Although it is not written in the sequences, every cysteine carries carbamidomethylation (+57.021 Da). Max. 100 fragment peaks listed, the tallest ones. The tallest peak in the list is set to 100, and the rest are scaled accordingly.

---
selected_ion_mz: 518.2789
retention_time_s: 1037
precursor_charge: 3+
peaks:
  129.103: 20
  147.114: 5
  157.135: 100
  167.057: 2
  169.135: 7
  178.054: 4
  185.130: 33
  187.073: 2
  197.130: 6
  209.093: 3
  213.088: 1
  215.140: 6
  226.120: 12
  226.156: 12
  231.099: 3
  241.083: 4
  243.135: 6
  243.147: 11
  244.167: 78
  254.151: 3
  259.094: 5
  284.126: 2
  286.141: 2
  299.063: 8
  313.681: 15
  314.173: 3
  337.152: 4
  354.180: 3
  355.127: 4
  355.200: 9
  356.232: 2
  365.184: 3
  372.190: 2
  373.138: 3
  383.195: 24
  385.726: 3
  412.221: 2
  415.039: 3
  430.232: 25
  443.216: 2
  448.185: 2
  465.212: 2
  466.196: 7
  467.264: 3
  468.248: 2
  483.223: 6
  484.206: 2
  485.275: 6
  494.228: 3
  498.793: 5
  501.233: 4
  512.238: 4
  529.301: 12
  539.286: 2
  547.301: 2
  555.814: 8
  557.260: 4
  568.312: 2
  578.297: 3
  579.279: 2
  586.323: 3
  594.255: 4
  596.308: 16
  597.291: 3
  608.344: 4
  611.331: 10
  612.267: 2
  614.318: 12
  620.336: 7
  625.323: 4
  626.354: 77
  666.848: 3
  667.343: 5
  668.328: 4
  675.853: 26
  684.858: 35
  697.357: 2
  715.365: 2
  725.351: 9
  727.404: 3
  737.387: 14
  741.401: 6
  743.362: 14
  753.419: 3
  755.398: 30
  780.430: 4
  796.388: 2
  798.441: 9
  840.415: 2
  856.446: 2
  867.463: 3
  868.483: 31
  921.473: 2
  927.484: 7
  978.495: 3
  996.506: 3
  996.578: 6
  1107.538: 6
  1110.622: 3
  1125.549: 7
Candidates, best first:
- ALEENKIEPVGEPK (0.99)
Modifications: none
Molecular formula: C68H113N17O24
Calculated mass: 1551.8144 Da
Intensity explained: 79%
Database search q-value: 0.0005
Order not shown by the fragments: G11-E12
Fragment assignments:
mz,ion
147.114,y1
244.167,y2
430.232,y4
529.301,y5
626.354,y6
313.681,y6++
755.398,y7
868.483,y8
996.578,y9
498.793,y9++
1110.622,y10
555.814,y10++
620.336,y11++
684.858,y12++
741.401,y13++
185.130,b2
314.173,b3
443.216,b4
557.260,b5
798.441,b7
927.484,b8
129.103,y1-H2O
226.156,y2-H2O
355.200,y3-H2O
412.221,y4-H2O
608.344,y6-H2O
737.387,y7-H2O
547.301,y10-NH3++
611.331,y11-H2O++
675.853,y12-H2O++
667.343,b6-H2O
668.328,b6-NH3
780.430,b7-H2O
157.135,a2
169.135,PV-CO internal
187.073,GE internal
197.130,PV internal
215.140,LE-CO internal
231.099,EE-CO internal
241.083,EE-H2O internal
243.135,LE internal
243.147,NK internal
254.151,PVG internal
259.094,EE internal
284.126,GEP internal
286.141,VGE internal
354.180,ENK-H2O internal
355.127,EEN-H2O internal
356.232,NKI internal
372.190,ENK internal
373.138,EEN internal
383.195,EPVG internal
485.275,ENKI internal
501.233,EENK internal

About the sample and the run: The sample under study is from Candidatus Kuenenia stuttgartensis. Digestion: trypsin. Instrument used: Orbitrap Fusion. Fragmentation used: HCD.